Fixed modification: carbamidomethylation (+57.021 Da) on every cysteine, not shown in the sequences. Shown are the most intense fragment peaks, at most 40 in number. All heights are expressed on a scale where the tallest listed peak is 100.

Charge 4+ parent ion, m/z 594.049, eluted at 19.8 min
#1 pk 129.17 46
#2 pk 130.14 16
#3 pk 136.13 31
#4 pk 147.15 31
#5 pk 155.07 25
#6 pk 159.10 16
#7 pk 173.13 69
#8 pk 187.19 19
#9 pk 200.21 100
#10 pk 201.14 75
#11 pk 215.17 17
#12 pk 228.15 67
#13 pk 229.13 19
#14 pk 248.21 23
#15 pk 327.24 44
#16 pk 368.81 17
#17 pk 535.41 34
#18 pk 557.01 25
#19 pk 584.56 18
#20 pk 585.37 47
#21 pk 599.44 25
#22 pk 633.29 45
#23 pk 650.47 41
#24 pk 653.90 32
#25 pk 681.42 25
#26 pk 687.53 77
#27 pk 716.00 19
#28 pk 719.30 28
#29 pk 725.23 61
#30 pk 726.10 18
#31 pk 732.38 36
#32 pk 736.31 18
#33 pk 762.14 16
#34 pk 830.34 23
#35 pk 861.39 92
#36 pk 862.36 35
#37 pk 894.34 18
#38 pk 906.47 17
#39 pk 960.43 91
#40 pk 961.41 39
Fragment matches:
687.53  y18(3+)
173.13  a2
129.17  y1-H2O
650.47  y11(2+)
535.41  y9(2+)
653.90  y17(3+)
136.13  immonium Y
147.15  y1
719.30  y6-NH3 or y19-H2O(3+)
599.44  y5
830.34  b8 or y14(2+)
248.21  y2
716.00  y12(2+)
894.34  y15(2+)
736.31  y6
368.81  y6(2+)
906.47  y8
Suggested sequence: AELTGDKDLMTEYGLHHTLTK (prob. 0.99)
Formula: C103H165N27O35S | Share of listed intensity explained: 37% | Cleavages seen: 11 of 20 | Observed mass: 2372.167 Da

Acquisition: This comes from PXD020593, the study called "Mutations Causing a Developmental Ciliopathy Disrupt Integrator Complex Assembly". The study covers Drosophila melanogaster and Homo sapiens. Conditions of this sample: strain: S2. Proteins were subjected to digestion with trypsin. Note that the instrument was Orbitrap Fusion. Fragment masses are of low resolution, good to about 0.5 m/z.